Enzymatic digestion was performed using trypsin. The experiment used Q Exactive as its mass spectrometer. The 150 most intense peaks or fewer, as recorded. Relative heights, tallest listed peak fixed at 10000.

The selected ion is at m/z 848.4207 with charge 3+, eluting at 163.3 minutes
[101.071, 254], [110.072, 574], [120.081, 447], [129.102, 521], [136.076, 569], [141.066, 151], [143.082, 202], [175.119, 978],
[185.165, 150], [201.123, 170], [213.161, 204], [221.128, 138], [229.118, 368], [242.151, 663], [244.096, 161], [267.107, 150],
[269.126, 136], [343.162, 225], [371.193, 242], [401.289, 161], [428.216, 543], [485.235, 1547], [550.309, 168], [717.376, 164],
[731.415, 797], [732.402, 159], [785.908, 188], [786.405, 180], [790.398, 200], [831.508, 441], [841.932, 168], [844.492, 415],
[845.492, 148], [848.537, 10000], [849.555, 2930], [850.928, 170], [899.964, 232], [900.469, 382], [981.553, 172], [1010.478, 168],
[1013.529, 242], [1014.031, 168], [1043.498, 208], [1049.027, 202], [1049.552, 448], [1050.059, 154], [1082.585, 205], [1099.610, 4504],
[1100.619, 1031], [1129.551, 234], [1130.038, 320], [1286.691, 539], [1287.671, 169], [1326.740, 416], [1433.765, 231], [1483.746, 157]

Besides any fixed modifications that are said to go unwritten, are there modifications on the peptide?
Yes, specifically carbamidomethylation on C4.

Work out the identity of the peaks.
175.119 (y(1)), 401.289 (y(3)), 731.415 (y(7)), 844.492 (y(8)), 981.553 (y(9)), 1082.585 (y(10)), 1286.691 (y(12)), 1433.765 (y(13)), 717.376 (y(13)²⁺), 785.908 (y(14)²⁺), 899.964 (y(16)²⁺), 1013.529 (y(18)²⁺), 1049.027 (y(19)²⁺), 841.932 (y(15)-NH3²⁺), 141.066 (b(2)-H2O), 269.126 (b(3)-H2O), 101.071 (immonium Q), 110.072 (immonium H), 120.081 (immonium F), 786.405 (y(14)²⁺+i), 845.492 (y(8)+i), 900.469 (y(16)²⁺+i), 1014.031 (y(18)²⁺+i)

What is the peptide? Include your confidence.
  GTQC[Carbamidomethyl]ANIVEHFGFTHLSAGDLLR, 99%

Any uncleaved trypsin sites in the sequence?
Zero missed sites.